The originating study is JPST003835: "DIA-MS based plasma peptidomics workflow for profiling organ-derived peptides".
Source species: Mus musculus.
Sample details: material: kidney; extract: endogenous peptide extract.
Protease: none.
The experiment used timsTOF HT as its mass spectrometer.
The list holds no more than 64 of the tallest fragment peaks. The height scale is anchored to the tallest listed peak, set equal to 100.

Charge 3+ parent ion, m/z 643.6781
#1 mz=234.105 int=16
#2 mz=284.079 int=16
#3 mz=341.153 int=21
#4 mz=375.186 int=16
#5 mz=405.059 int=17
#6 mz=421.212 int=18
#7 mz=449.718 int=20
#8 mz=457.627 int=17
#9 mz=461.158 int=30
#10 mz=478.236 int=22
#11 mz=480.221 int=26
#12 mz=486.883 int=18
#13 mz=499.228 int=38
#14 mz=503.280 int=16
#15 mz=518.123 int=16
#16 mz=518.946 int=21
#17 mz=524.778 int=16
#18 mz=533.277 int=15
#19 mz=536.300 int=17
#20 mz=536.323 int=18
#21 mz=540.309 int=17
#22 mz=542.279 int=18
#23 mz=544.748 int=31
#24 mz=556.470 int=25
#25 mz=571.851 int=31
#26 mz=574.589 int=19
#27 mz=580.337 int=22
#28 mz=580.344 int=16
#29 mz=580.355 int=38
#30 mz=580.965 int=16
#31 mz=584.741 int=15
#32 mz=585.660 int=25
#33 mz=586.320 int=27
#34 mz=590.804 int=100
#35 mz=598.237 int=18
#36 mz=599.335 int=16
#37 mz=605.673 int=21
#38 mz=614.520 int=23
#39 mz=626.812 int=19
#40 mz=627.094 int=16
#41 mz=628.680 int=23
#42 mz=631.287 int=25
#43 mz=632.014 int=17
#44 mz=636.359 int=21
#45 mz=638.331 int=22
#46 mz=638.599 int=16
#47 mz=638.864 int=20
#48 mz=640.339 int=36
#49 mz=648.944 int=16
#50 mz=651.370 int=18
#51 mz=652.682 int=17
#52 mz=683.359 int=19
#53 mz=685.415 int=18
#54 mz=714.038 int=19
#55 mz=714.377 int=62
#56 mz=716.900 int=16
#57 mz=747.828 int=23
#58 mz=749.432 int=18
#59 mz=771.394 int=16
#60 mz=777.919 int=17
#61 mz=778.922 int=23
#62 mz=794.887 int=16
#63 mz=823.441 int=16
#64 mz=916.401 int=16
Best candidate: SSSLKFVPKGKEAAASQGH
P(correct): 99%
PTMs: none
Molecular formula: C84H137N25O27
Backbone bonds with an ion: 10 of 18
Protein's organism: Mus musculus
Measured neutral mass: 1928.012 Da
Residues the ladder does not order: S1-L4, E12-A14, A15-S16, Q17-H19
Annotated peaks:
#1 mz=234.105 int=16 (a_3)
#2 mz=284.079 int=16 (?)
#3 mz=341.153 int=21 (y_3)
#4 mz=375.186 int=16 (b_4)
#5 mz=405.059 int=17 (?)
#6 mz=421.212 int=18 (?)
#7 mz=449.718 int=20 (y_9++)
#8 mz=457.627 int=17 (?)
#9 mz=461.158 int=30 (?)
#10 mz=478.236 int=22 (y_10++)
#11 mz=480.221 int=26 (?)
#12 mz=486.883 int=18 (?)
#13 mz=499.228 int=38 (y_5)
#14 mz=503.280 int=16 (b_5)
#15 mz=518.123 int=16 (?)
#16 mz=518.946 int=21 (?)
#17 mz=524.778 int=16 (?)
#18 mz=533.277 int=15 (y_11-H2O++)
#19 mz=536.300 int=17 (?)
#20 mz=536.323 int=18 (?)
#21 mz=540.309 int=17 (internal PKGKE)
#22 mz=542.279 int=18 (y_11++)
#23 mz=544.748 int=31 (?)
#24 mz=556.470 int=25 (?)
#25 mz=571.851 int=31 (?)
#26 mz=574.589 int=19 (?)
#27 mz=580.337 int=22 (?)
#28 mz=580.344 int=16 (b_11++)
#29 mz=580.355 int=38 (?)
#30 mz=580.965 int=16 (?)
#31 mz=584.741 int=15 (?)
#32 mz=585.660 int=25 (?)
#33 mz=586.320 int=27 (?)
#34 mz=590.804 int=100 (y_12++)
#35 mz=598.237 int=18 (?)
#36 mz=599.335 int=16 (?)
#37 mz=605.673 int=21 (?)
#38 mz=614.520 int=23 (?)
#39 mz=626.812 int=19 (?)
#40 mz=627.094 int=16 (?)
#41 mz=628.680 int=23 (?)
#42 mz=631.287 int=25 (?)
#43 mz=632.014 int=17 (?)
#44 mz=636.359 int=21 (?)
#45 mz=638.331 int=22 (?)
#46 mz=638.599 int=16 (?)
#47 mz=638.864 int=20 (?)
#48 mz=640.339 int=36 (y_13++)
#49 mz=648.944 int=16 (?)
#50 mz=651.370 int=18 (?)
#51 mz=652.682 int=17 (?)
#52 mz=683.359 int=19 (?)
#53 mz=685.415 int=18 (?)
#54 mz=714.038 int=19 (?)
#55 mz=714.377 int=62 (?)
#56 mz=716.900 int=16 (?)
#57 mz=747.828 int=23 (?)
#58 mz=749.432 int=18 (?)
#59 mz=771.394 int=16 (?)
#60 mz=777.919 int=17 (y_15++)
#61 mz=778.922 int=23 (?)
#62 mz=794.887 int=16 (?)
#63 mz=823.441 int=16 (?)
#64 mz=916.401 int=16 (?)